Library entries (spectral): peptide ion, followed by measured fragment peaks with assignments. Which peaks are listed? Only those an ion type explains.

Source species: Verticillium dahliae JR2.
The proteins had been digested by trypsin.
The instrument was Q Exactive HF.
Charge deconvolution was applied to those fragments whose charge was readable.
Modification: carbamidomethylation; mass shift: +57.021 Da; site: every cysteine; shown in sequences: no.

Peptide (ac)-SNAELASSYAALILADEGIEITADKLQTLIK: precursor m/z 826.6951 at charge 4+
[
1971.102; 100 y18
315.130; 75 b3
444.173; 71 b4
1858.017; 69 y17
2084.184; 57 y19
1786.969; 39 y16
557.256; 36 b5
2197.258; 27 y20
1130.685; 27 y10
1372.806; 24 y12
244.093; 23 b2
1243.755; 22 y11
628.292; 21 b6
2268.307; 16 y21
1542.909; 13 y14
298.103; 13 b3-NH3
427.146; 12 b4-NH3
1029.620; 10 y9
287.133; 8 a3
1671.947; 8 y15
958.589; 5 y8
314.173; 5 int AEL
260.196; 4 y2
474.324; 4 y4
843.566; 4 y7
302.098; 4 int DEG
]
Certainty: 99%

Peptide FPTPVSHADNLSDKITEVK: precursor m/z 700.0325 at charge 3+
[
1752.912; 100 y16
1853.960; 30 y17
1556.793; 30 y14
246.181; 21 y2
217.134; 19 a2
245.129; 19 b2
919.510; 16 y8
1734.901; 13 y16-H2O
2098.077; 13 precursor
346.175; 13 b3
199.108; 13 int PT
171.113; 12 int PT-CO
476.272; 11 y4
147.113; 11 y1
1951.005; 11 y18
1332.699; 10 y12
1835.956; 10 y17-H2O
1469.761; 9 y13
1655.861; 8 y15
1146.634; 7 y10
1261.655; 7 y11
717.452; 6 y6
1066.492; 5 b10
589.358; 5 y5
607.285; 5 int PVSHAD
169.134; 4 int PV-CO
197.128; 3 int PV
225.098; 3 int SH
]
Certainty: 99%